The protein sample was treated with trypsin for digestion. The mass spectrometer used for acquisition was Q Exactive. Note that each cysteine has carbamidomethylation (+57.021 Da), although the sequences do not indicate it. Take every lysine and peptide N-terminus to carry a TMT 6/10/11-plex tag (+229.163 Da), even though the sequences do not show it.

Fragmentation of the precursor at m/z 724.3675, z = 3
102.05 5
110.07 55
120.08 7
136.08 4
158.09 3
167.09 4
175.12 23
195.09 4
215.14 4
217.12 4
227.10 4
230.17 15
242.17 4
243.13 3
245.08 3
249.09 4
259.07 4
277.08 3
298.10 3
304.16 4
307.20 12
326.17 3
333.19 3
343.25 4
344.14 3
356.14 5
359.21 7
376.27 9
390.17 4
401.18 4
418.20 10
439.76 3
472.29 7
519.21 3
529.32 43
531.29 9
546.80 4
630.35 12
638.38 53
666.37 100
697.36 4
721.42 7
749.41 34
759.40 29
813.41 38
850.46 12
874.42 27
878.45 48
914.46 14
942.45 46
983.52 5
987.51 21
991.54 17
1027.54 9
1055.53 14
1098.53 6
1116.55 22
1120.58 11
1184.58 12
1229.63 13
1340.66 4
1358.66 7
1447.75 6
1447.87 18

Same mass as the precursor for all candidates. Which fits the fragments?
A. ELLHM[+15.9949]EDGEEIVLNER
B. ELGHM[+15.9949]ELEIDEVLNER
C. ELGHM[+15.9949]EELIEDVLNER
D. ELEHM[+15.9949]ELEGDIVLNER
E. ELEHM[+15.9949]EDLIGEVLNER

(B)
Matched b and y ions by option: 7 for A, 19 for B, 16 for C, 7 for D and 8 for E.

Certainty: 0.99
Annotated peaks: 102.05 -> E immonium, 110.07 -> H immonium, 158.09 -> y1-NH3, 167.09 -> int(GH-CO), 175.12 -> y1, 195.09 -> int(GH), 215.14 -> int(EL-CO), 230.17 -> intact tag, 243.13 -> int(EL), 245.08 -> int(DE), 249.09 -> int(M[+15.9949]E-CO), 259.07 -> int(M[+15.9949]E-H2O), 277.08 -> int(M[+15.9949]E), 304.16 -> y2, 344.14 -> int(DEV), 359.21 -> b1, 390.17 -> int(M[+15.9949]EL), 401.18 -> y3-NH3, 418.20 -> y3, 472.29 -> b2, 519.21 -> int(M[+15.9949]ELE), 529.32 -> b3, 531.29 -> y4, 630.35 -> y5, 638.38 -> a4, 666.37 -> b4, 749.41 -> b5-CH4SO, 759.40 -> y6, 813.41 -> b5, 874.42 -> y7, 878.45 -> b6-CH4SO, 914.46 -> a6, 942.45 -> b6, 987.51 -> y8, 991.54 -> b7-CH4SO, 1027.54 -> a7, 1055.53 -> b7, 1098.53 -> y9-H2O, 1116.55 -> y9, 1120.58 -> b8-CH4SO, 1184.58 -> b8, 1229.63 -> y10, 1340.66 -> y11-H2O, 1358.66 -> y11